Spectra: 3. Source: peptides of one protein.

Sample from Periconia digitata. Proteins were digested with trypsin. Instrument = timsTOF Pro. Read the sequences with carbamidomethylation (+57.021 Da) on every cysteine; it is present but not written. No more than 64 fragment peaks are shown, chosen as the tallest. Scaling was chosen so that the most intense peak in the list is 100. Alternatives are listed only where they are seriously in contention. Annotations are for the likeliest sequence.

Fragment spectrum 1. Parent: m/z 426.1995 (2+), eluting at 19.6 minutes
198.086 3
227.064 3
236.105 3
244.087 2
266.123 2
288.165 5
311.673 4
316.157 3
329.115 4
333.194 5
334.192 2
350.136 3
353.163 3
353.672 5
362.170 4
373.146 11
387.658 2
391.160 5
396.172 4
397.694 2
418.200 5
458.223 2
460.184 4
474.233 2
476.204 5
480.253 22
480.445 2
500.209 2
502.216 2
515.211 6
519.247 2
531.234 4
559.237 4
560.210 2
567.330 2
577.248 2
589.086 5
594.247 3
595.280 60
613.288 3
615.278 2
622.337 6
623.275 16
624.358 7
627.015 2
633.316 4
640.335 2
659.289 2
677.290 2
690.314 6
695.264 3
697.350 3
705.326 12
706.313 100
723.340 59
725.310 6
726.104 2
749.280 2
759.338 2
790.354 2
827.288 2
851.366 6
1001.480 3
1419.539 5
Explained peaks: 333.19 (y2 +WK), 480.25 (y3 +F), 595.28 (y4 +D), 723.34 (y5 +Q), 362.17 (y5^2), 397.69 (y6^2 +A), 316.16 (y2-NH3), 705.33 (y5-H2O), 706.31 (y5-NH3), 353.16 (y5-H2O^2), 391.16 (QDF internal)
Top candidate: GAQDFWK
Conf.: 0.98

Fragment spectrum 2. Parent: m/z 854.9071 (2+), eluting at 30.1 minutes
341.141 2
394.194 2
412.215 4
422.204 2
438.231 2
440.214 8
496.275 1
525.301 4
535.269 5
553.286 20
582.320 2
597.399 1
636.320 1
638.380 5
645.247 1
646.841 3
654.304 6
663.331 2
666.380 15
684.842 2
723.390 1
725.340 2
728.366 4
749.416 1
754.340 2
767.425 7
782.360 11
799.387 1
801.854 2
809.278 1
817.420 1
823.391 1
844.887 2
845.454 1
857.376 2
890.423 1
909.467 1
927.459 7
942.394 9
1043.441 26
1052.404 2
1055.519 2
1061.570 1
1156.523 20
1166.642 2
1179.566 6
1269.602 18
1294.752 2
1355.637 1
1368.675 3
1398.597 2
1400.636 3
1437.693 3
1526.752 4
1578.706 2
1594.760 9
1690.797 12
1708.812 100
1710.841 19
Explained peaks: 438.23 (y4), 654.30 (y6 +TD), 725.34 (y7 +A), 782.36 (y8 +G), 942.39 (y9 +C), 1043.44 (y10 +T), 1156.52 (y11 +L), 1269.60 (y12 +I), 1368.68 (y13 +V), 684.84 (y13^2), 1594.76 (y15 +PE), 341.14 (b4), 440.21 (b5 +V), 553.29 (b6 +I), 666.38 (b7 +L), 767.43 (b8 +T), 927.46 (b9 +C), 1055.52 (b11 +GA), 422.20 (b5-H2O), 749.42 (b8-H2O), 412.22 (a5), 525.30 (a6), 638.38 (a7), 1708.81 (precursor)
Top candidate: GGPEVILTCGATDGFSK
Conf.: 0.99

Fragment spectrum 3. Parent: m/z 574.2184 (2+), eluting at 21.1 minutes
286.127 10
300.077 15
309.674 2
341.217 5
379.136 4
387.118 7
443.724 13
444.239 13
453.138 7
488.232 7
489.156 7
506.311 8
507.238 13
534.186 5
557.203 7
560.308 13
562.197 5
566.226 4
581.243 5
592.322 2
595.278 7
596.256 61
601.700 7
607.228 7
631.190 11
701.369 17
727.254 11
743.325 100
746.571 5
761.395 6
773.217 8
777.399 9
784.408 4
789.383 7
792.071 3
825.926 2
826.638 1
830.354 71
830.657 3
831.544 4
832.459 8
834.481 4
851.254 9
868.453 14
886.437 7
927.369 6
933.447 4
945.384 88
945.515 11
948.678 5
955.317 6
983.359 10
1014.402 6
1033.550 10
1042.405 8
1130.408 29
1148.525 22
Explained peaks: 596.26 (y4), 743.33 (y5 +F), 830.35 (y6 +S), 945.38 (y7 +D), 927.37 (y7-H2O), 1014.40 (y8-H2O), 300.08 (b3-H2O), 387.12 (b4-H2O), 534.19 (b5-H2O), 955.32 (b8-H2O)
Top candidate: DSDSFNCFR
Conf.: 0.99

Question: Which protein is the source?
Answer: Aminotransferase class I/classII large domain-containing protein (PDIGIT_LOCUS2766, A0A9W4U657).

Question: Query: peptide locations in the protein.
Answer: GGPEVILTCGATDGFSK (158-174), DSDSFNCFR (530-538), GAQDFWK (559-565).

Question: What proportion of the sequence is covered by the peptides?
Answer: The peptides cover 33 of the 599 residues, i.e. 6%.